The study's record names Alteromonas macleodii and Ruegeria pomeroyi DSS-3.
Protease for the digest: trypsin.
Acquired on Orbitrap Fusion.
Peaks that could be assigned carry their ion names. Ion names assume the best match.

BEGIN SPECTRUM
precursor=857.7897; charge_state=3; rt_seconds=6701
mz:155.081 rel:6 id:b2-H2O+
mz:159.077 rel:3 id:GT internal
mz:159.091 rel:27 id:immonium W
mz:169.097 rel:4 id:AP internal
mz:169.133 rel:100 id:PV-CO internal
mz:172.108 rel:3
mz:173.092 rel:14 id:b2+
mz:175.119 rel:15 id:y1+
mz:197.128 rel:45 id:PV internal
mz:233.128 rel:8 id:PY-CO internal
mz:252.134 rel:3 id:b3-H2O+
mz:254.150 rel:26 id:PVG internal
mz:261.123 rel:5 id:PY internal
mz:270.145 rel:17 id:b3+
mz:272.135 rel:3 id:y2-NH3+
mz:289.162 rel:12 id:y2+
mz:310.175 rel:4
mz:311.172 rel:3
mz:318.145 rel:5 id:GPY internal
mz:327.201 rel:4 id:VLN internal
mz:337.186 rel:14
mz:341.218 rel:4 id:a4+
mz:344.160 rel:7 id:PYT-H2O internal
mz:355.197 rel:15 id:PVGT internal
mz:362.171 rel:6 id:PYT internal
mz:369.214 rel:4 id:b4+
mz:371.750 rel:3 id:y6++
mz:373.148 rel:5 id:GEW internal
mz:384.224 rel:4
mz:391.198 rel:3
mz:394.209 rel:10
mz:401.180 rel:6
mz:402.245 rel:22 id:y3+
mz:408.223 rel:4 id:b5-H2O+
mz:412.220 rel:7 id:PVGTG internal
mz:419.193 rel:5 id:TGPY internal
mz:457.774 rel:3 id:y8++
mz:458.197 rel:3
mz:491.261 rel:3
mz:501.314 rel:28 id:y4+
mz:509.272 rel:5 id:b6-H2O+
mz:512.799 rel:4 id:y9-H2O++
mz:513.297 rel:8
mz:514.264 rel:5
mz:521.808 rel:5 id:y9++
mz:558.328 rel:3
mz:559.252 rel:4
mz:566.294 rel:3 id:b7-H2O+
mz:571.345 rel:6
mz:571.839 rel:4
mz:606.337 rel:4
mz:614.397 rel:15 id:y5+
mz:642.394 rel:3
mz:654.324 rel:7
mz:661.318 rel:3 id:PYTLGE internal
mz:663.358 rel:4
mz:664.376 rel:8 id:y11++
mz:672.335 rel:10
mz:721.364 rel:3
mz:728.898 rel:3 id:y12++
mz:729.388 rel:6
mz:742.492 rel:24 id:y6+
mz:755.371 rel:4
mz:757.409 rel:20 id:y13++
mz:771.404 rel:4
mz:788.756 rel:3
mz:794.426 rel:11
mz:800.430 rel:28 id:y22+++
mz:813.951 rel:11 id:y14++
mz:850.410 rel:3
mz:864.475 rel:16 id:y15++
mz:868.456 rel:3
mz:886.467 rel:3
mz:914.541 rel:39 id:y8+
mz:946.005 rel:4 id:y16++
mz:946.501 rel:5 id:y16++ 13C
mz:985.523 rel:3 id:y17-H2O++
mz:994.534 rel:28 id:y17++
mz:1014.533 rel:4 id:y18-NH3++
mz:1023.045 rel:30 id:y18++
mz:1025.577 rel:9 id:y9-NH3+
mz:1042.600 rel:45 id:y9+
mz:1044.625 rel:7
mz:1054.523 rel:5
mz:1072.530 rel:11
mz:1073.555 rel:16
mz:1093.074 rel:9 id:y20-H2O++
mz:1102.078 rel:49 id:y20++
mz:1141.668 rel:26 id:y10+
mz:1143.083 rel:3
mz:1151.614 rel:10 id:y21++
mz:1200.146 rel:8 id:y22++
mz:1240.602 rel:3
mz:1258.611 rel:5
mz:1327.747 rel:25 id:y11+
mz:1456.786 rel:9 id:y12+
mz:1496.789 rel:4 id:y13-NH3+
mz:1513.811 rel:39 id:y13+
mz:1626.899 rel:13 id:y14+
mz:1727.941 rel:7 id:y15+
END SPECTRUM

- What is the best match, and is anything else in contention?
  {"TAPVGTGPYTLGEWVQGDKIVLNR": "99%"}